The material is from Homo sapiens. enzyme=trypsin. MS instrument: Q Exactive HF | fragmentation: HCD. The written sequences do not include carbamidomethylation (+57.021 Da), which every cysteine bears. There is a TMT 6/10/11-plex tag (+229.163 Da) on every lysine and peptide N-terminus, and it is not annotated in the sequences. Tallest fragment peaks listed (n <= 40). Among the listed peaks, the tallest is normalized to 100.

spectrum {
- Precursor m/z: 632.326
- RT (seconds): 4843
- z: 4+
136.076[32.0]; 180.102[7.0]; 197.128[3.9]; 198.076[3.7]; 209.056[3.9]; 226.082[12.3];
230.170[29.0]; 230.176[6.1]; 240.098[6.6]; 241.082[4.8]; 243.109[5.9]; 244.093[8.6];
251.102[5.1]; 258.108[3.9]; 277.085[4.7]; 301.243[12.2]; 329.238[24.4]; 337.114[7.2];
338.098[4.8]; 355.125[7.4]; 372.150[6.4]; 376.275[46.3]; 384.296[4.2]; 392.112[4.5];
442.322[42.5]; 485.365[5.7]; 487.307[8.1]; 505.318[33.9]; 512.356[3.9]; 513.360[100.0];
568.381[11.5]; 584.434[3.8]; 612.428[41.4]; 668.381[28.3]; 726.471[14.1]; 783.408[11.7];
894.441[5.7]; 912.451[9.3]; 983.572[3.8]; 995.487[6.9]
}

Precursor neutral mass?
First m/z − 1.00728, then × 4: 2525.275 Da.

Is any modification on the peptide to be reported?
Yes (oxidation on M12).

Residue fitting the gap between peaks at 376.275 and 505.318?
The difference is 129.043, which corresponds to glutamate (E), residue mass 129.043.

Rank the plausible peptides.
VLAVNQENEQLM[+15.9949]EDYEK
Certainty: very strong, 99%

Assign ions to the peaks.
136.076 immonium Y; 226.082 int. EN-H2O; 230.170 tag ion; 240.098 int. QE-H2O; 243.109 int. NQ; 244.093 int. EN; 258.108 int. QE; 277.085 int. M[+15.9949]E; 301.243 a1; 329.238 b1; 372.150 int. NQE; 376.275 y1; 392.112 int. M[+15.9949]ED; 442.322 b2; 485.365 a3; 487.307 y2-H2O; 505.318 y2; 513.360 b3; 584.434 a4; 612.428 b4; 668.381 y3; 726.471 b5; 783.408 y4; 894.441 y5-H2O; 912.451 y5; 983.572 b7; 995.487 y6-CH4SO

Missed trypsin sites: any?
Missed sites: 0.

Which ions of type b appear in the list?
b1, b2, b3, b4, b5 and b7.

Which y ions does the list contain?
y1, y2, y3, y4 and y5.